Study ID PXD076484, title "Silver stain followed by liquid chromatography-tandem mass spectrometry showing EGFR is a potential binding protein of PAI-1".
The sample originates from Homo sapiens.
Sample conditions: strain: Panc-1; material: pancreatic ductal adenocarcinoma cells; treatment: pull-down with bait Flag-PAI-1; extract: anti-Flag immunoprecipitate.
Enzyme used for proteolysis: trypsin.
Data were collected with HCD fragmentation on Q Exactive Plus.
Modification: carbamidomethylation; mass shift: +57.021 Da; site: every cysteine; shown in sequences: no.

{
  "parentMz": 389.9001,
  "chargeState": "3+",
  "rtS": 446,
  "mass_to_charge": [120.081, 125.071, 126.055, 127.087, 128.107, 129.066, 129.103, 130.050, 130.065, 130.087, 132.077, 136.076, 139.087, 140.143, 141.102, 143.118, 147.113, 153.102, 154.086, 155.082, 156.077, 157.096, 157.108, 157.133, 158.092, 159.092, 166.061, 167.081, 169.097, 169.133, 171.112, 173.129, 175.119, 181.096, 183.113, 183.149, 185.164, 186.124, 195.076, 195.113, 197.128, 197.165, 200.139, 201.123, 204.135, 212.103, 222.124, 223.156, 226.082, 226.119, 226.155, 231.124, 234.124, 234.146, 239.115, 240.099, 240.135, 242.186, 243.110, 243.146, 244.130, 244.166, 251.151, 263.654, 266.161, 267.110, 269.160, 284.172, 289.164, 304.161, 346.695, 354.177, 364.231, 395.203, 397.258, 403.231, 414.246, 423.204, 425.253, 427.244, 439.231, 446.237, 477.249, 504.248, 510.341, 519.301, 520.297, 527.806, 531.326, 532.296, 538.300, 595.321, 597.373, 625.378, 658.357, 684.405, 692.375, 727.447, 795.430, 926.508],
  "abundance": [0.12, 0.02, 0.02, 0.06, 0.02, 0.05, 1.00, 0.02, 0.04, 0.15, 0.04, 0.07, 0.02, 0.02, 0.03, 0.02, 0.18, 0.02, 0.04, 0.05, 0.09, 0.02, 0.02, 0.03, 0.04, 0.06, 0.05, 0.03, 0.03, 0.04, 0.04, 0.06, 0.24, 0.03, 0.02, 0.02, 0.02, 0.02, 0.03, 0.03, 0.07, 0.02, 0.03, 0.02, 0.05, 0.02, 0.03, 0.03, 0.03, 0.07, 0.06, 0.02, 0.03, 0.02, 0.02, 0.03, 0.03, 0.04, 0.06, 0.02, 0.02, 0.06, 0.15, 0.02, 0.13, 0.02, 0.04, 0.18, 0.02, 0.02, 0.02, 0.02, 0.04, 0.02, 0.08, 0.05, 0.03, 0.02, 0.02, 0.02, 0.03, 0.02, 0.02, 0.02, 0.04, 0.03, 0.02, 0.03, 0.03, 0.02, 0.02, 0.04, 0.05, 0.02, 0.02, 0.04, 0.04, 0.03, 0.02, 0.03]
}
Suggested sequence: LKNQSSLLHK (confident, 99%)
Modifications: none | Chemical formula: C51H90N16O15 | Mass error: +1.1 ppm | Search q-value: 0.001 | Organism: Homo sapiens | Observed mass: 1166.678 Da
Explained peaks: 147.113 = y(1) | 284.172 = y(2) | 397.258 = y(3) | 510.341 = y(4) | 597.373 = y(5) | 684.405 = y(6) | 926.508 = y(8) | 527.806 = y(9)++ | 242.186 = b(2) | 658.357 = b(6) | 129.103 = y(1)-H2O | 130.087 = y(1)-NH3 | 266.161 = y(2)-H2O